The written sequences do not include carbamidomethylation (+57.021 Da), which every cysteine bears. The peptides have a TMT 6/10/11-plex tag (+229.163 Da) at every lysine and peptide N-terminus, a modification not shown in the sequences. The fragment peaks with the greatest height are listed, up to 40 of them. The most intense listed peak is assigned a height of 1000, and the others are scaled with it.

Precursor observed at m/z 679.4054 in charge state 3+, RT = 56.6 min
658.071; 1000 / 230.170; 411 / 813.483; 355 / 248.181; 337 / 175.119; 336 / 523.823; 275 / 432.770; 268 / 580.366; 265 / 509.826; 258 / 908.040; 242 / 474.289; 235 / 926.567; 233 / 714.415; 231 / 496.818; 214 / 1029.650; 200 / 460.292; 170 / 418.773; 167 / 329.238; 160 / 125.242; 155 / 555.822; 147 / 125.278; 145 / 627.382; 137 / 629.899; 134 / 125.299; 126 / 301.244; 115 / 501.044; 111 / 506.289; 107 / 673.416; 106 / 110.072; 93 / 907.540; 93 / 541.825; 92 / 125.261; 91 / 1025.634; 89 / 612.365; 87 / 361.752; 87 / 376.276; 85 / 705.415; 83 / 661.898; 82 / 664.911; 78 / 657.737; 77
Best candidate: KYNM(ox)VIVSPILER [confident, 99%]
Modified residues: oxidation on M4
Molecular formula: C87[13C]8H160N20[15N]2O24S
Matched intensity: 46%
Backbone bonds with an ion: 7 of 12
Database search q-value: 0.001
Protein's organism: Gadus morhua
Measured neutral mass: 2035.194 Da
Peak identities: 175.119 (y1) | 627.382 (y5) | 714.415 (y6) | 813.483 (y7) | 926.567 (y8) | 1025.634 (y9) | 432.770 (b3^2) | 506.289 (b4^2) | 555.822 (b5^2) | 612.365 (b6^2) | 661.898 (b7^2) | 705.415 (b8^2) | 658.071 (prec-64^3) | 230.170 (cleaved tag)

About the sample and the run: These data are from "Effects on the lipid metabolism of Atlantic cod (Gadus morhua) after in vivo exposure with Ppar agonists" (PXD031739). The sample originates from Gadus morhua. Sample details: material: liver. Proteolysis: trypsin. Mass spectrometer: Q Exactive. Fragmentation method: HCD.